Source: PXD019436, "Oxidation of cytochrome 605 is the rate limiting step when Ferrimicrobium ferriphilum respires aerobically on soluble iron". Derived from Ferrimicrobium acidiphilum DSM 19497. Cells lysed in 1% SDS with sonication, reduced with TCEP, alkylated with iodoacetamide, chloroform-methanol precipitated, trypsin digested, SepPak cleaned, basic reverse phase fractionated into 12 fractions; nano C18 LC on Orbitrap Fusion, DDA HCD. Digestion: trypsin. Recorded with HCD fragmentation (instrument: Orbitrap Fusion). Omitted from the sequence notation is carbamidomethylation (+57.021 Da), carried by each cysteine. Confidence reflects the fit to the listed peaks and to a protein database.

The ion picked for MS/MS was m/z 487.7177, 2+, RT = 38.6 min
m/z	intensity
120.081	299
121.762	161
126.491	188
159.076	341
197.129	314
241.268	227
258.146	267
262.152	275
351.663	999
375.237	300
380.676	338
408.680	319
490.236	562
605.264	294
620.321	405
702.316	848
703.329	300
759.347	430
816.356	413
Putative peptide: TGGGPDGGSGGR 90%
Theoretical neutral mass: 973.4213 Da
Explained intensity: 58%
Cleavages seen: 5 of 11
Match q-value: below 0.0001
Protein match: Single-stranded DNA-binding protein (ssb, A0A0D8FW67)
Protein positions: 123-134
Neutral mass: 973.421 Da
Residues whose order the peaks leave open: T1-G2, G7-R12
Assignments: b(2) at 159.076, y(8)^2 at 351.663, y(10)^2 at 408.680, y(6) at 490.236, y(7) at 605.264, y(8) at 702.316, y(9) at 759.347, y(10) at 816.356